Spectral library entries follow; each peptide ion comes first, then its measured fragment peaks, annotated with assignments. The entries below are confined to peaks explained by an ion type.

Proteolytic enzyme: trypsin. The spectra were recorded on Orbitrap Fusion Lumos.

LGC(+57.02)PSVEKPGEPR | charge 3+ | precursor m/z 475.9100
112.087 48 imm. R-17
133.043 149 imm. C(cam)
157.109 21 y1-18
158.092 489 y1-17
171.113 41 b2
175.119 999 y1
272.171 202 y2
278.148 32 y5^2+
331.140 29 b3
342.195 24 y6^2+
555.289 320 y5
683.385 97 y6
812.423 110 y7
911.488 90 y8
998.526 88 y9
1095.580 325 y10
1237.595 58 y11-18
1255.603 47 y11
1312.626 73 y12
Certainty: 99%

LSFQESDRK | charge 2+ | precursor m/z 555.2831
101.071 52 imm. Q
120.081 558 imm. F
129.102 72 y1-18
130.086 38 y1-17
147.112 83 y1
173.128 170 a2
183.112 26 b2-18
201.123 175 b2
207.112 180 internal-SF-28
235.107 61 internal-SF
258.106 60 internal-QE
276.134 144 internal-FQ
303.213 187 y2
330.181 96 b3-18
372.684 80 y6-18^2+
418.237 65 y3
476.253 25 b4
489.738 31 y8-18^2+
505.273 294 y4
616.304 64 y5-18
634.314 682 y5
744.362 56 y6-18
745.348 398 y6-17
762.371 626 y6
909.440 999 y7
978.462 34 y8-18
979.449 142 y8-17
996.471 940 y8
Certainty: 99%

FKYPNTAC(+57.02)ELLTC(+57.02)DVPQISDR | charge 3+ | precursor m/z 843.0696
120.081 36 imm. F
133.043 35 imm. C(cam)
136.076 35 imm. Y
175.119 127 y1
198.123 15 internal-PQ-28
212.102 24 internal-PN
226.118 66 internal-PQ
262.085 34 internal-TC(+57.02)
276.064 68 internal-C(+57.02)D
276.170 74 b2
290.080 36 internal-C(+57.02)E
290.145 13 y2
295.140 15 internal-PNT-18
313.151 25 internal-PNT
339.203 22 internal-PQI
349.677 21 y6-17^2+
361.116 14 internal-AC(+57.02)E
375.131 18 internal-C(+57.02)DV
377.112 89 internal-TC(+57.02)D
377.177 82 y3
384.189 19 internal-PNTA
403.163 31 internal-C(+57.02)EL
439.233 71 b3
490.262 74 y4
541.258 28 internal-PQISD
601.293 39 y5-17
618.319 62 y5
673.257 44 internal-PNTAC(+57.02)E
697.360 16 y6-18
698.346 55 y6-17
715.372 999 y6
751.368 15 b6
814.442 216 y7
822.408 28 b7
929.470 179 y8
1089.495 196 y9
1111.483 100 b9
1190.544 275 y10
1196.575 27 a10
1206.549 27 b10-18
1224.570 86 b10
1303.625 79 y11
1337.650 18 b11
Certainty: 99%

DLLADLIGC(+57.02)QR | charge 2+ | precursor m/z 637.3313
157.133 41 internal-LA-28
175.119 68 y1
185.128 51 internal-LA
199.180 22 internal-LL-28
201.123 674 a2
218.059 11 internal-GC(+57.02)
227.175 27 internal-LL
229.118 698 b2
286.150 48 y2-17
300.155 241 internal-LAD
303.178 36 y2
314.206 10 a3
324.192 21 b3-18
342.202 339 b3
385.243 45 a4
395.228 11 b4-18
413.239 127 b4
446.180 26 y3-17
463.208 95 y3
500.272 22 a5
503.202 66 y4-17
510.255 41 b5-18
520.229 926 y4
528.265 143 b5
613.351 27 a6
616.285 36 y5-17
623.340 16 b6-18
633.313 602 y5
641.349 74 b6
729.374 18 y6-17
746.396 483 y6
843.412 10 y7-18
844.399 33 y7-17
861.423 804 y7
914.444 19 y8-18
915.433 25 y8-17
932.460 999 y8
1045.544 271 y9
Certainty: 99%

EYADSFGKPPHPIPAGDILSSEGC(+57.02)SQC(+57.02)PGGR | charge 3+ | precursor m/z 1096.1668
110.071 172 imm. H
120.080 97 imm. F
136.076 114 imm. Y
169.096 55 internal-PA
175.119 86 y1
186.123 135 internal-GK
226.118 146 internal-PAG
235.119 152 internal-PH
265.117 619 a2
275.103 116 b2-18
293.114 154 b2
332.171 158 internal-PPH
341.143 443 internal-PAGD
346.137 176 b3-18
350.133 108 internal-YAD
369.189 102 y4-17
386.212 385 y4
454.231 115 internal-PAGDI
461.161 82 b4-18
542.311 267 internal-PPHPI
546.243 143 y5
548.196 121 b5-18
674.302 99 y6
720.349 83 b13^2+
761.330 116 y7
890.432 174 b17^2+
978.389 774 y9
1089.002 87 y21-18^2+
1098.014 93 y21^2+
1107.432 214 y10
1194.464 247 y11
1229.561 139 b11
1281.496 720 y12
1394.575 370 y13
1439.688 209 b13
1507.660 136 y14
1847.790 467 y18
2389.097 999 y23
Certainty: 99%